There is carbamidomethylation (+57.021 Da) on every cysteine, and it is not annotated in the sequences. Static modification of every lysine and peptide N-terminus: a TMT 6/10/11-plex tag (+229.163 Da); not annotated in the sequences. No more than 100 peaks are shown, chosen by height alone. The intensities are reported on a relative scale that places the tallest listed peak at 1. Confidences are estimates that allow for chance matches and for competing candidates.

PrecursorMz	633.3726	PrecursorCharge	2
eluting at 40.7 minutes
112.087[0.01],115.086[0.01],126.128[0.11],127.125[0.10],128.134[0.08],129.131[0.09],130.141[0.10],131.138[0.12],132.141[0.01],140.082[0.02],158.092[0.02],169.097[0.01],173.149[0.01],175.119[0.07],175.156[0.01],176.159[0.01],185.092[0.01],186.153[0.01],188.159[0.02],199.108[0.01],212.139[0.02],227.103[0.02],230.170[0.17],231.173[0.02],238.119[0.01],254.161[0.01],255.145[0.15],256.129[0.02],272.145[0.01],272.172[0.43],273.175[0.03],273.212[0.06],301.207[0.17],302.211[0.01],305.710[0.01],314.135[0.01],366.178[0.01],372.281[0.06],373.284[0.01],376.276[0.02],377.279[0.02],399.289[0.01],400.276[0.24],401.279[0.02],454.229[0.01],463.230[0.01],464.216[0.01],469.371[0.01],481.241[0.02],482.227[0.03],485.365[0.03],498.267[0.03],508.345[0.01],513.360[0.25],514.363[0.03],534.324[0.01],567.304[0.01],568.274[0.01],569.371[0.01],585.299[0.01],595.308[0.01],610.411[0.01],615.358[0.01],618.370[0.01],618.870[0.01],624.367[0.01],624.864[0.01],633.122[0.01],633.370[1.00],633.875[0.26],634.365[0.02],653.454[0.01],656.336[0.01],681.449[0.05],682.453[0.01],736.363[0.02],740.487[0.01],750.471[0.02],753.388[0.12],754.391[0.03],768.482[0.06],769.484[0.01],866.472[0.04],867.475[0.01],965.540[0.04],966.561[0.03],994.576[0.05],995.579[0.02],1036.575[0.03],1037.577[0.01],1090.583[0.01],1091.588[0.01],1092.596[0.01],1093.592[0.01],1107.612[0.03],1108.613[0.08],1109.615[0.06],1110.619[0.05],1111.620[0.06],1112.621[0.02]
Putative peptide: AVLPASPEPR
Posterior probability: 99%
Close rivals: n/a
Modified residues: only the fixed ones | Calculated mass: 1264.7342 Da | Precursor error: -2.8 ppm | Share of listed intensity explained: 87% | Backbone bonds with an ion: 8 of 9 | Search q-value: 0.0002 | Protein: Chromosome alignment-maintaining phosphoprotein 1 (Champ1, Q8K327) | Residues: 527-536 | Order not shown by the fragments: P7-E8
Ion assignments: imm R-NH3 = 112.087, tag reporter = 126.128, tag reporter = 127.125, tag reporter = 128.134, tag reporter = 129.131, tag reporter = 130.141, tag reporter = 131.138, tag reporter iso1 = 132.141, y1-NH3 = 158.092, int PA = 169.097, y1 = 175.119, int SP = 185.092, int PE-CO = 199.108, int PE = 227.103, cleaved tag = 230.170, cleaved tag iso1 = 231.173, int PAS-H2O = 238.119, y2-H2O = 254.161, y2-NH3 = 255.145, int PAS = 256.129, y2 = 272.172, y2 iso1 = 273.175, a1 = 273.212, b1 = 301.207, b1 iso1 = 302.211, int SPE = 314.135, a2 = 372.281, a2 iso1 = 373.284, b2 = 400.276, b2 iso1 = 401.279, y4-NH3 = 481.241, int PASPE = 482.227, a3 = 485.365, y4 = 498.267, b3 = 513.360, b3 iso1 = 514.363, y5-NH3 = 568.274, y5 = 585.299, b4 = 610.411, parent-H2O++ = 624.367, parent-H2O++ iso1 = 624.864, parent++ = 633.370, parent++ iso1 = 633.875, a5 = 653.454, y6 = 656.336, b5 = 681.449, b5 iso1 = 682.453, y7-NH3 = 736.363, a6 = 740.487, b6-H2O = 750.471, y7 = 753.388, y7 iso1 = 754.391, b6 = 768.482, b6 iso1 = 769.484, y8 = 866.472, y8 iso1 = 867.475, y9 = 965.540, b8 = 994.576, b8 iso1 = 995.579

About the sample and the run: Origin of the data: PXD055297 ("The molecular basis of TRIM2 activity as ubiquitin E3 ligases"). Organisms in this study: Homo sapiens and Mus musculus. The sample: method: TMT isobaric labelling, high pH reversed-phase fractionation, nanoLC-MS/MS DDA; fraction: fraction 10. The peptides result from digestion with trypsin. These are HCD spectra.